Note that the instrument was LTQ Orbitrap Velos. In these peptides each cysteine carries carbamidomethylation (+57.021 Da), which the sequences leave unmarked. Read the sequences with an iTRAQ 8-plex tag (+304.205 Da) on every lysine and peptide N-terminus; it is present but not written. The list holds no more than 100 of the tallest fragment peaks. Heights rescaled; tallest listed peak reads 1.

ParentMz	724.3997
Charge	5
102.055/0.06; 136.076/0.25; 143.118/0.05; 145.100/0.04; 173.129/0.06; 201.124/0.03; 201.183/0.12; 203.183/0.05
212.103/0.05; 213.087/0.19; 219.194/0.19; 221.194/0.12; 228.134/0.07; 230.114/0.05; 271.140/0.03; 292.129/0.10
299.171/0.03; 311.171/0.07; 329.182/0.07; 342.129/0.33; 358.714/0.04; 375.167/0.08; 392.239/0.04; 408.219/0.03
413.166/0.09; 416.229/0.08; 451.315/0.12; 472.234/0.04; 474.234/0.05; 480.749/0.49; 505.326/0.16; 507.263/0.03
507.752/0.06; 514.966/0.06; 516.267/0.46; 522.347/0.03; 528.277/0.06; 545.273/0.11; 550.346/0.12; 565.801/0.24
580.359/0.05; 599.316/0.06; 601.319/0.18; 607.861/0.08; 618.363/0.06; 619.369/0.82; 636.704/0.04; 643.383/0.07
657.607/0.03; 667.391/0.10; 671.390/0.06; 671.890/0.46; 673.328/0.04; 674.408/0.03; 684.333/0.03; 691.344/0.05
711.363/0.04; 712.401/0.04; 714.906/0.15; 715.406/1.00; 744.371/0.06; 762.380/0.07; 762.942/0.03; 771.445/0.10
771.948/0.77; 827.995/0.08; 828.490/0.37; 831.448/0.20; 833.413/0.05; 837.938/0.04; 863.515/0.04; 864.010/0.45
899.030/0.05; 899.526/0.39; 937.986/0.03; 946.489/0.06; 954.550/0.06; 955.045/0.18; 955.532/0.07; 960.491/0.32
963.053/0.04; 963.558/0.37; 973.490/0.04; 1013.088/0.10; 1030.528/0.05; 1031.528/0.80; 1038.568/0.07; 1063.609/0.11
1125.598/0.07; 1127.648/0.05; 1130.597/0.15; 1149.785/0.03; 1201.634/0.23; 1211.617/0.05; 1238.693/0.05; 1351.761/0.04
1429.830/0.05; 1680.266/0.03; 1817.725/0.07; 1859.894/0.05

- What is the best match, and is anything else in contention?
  {"SINPDEAVAYGATVQAAILSGADKSEK": "very high, 99%"}

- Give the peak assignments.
  y8++ (715.406); b3 (619.369); b7 (1031.528); y9++ (771.948); y7++ (671.890); y11++ (864.010); y12++ (899.526); y13++ (963.558); y10++ (828.490); PDE internal (342.129); b6 (960.491); imm Y (136.076); b9 (1201.634); b5 (831.448); PD internal (213.087); y13-NH3++ (955.045); b2 (505.326); b8 (1130.597); y4++ (550.346); y1 (451.315); y15++ (1063.609); y3 (667.391); y14++ (1013.088); AYG internal (292.129); PDEA internal (413.166); y5++ (607.861); TVQ internal (329.182); y13-NH3++ iso1 (955.532); y6++ (643.383); TVQ-H2O internal (311.171); IN internal (228.134); imm E (102.055); y13-H2O++ (954.550); TV-CO internal (173.129); y9+++ (514.966); y17++ (1127.648); y2 (580.359); NP internal (212.103); GAT internal (230.114); b1 (392.239); TV internal (201.124); QAA internal (271.140); y9-H2O++ (762.942); VQA internal (299.171)

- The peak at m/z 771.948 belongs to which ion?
  m/z 771.948 is due to y9++, that is, the last 9 residues (LSGADKSEK), charge 2+.

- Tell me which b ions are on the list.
  b1, b2, b3, b5, b6, b7, b8 and b9.

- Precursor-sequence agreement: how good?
  The m/z calculates to 724.4016, so the error is -2.6 ppm.